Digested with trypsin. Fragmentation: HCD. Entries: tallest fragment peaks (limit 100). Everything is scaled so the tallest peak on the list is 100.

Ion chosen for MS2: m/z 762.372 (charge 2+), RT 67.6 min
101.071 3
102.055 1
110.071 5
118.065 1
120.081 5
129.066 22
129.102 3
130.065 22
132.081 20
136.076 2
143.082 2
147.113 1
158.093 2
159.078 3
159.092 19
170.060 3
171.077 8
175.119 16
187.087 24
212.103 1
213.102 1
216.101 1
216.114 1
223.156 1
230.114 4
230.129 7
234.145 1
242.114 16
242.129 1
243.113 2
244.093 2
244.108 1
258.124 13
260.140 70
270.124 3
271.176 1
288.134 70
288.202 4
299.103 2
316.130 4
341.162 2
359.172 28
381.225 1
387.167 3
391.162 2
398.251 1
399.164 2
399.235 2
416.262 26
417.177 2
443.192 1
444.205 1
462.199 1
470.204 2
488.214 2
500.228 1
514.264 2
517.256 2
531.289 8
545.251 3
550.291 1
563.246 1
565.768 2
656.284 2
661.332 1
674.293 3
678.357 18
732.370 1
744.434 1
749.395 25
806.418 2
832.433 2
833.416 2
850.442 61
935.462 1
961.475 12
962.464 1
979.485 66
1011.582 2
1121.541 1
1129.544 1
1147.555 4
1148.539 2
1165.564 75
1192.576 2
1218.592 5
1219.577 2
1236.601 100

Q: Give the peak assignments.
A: 175.12 is y1+, 288.20 is y2+, 416.26 is y3+, 531.29 is y4+, 678.36 is y5+, 749.40 is y6+, 850.44 is y7+, 979.49 is y8+, 1165.56 is y9+, 1236.60 is y10+, 288.13 is b2+, 359.17 is b3+, 545.25 is b4+, 674.29 is b5+, 158.09 is y1-NH3+, 271.18 is y2-NH3+, 398.25 is y3-H2O+, 399.24 is y3-NH3+, 514.26 is y4-NH3+, 661.33 is y5-NH3+, 732.37 is y6-NH3+, 832.43 is y7-H2O+, 833.42 is y7-NH3+, 961.48 is y8-H2O+, 962.46 is y8-NH3+, 1147.56 is y9-H2O+, 1148.54 is y9-NH3+, 1218.59 is y10-H2O+, 1219.58 is y10-NH3+, 270.12 is b2-H2O+, 341.16 is b3-H2O+, 656.28 is b5-H2O+, 260.14 is a2+, 517.26 is a4+, 230.13 is WA-CO internal, 244.09 is DQ internal, 258.12 is WA internal, 316.13 is WE internal, 387.17 is AWE internal, 391.16 is FDQ internal, 399.16 is WET-H2O internal, 417.18 is WET internal, 444.21 is WAW internal, 462.20 is AFDQ internal, 488.21 is AWET internal, 101.07 is Imm-Q, 102.06 is Imm-E, 120.08 is Imm-F, 159.09 is Imm-W

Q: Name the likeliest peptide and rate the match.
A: TWAWETAFDQIR
Posterior probability: 0.99
Close rivals: nothing close

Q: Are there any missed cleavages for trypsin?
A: No missed sites.

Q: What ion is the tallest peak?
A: The peak at m/z 1236.601 is assigned to y10+, which represents the last 10 residues (AWETAFDQIR), charge 1+.

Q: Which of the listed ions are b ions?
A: b2, b3, b4 and b5.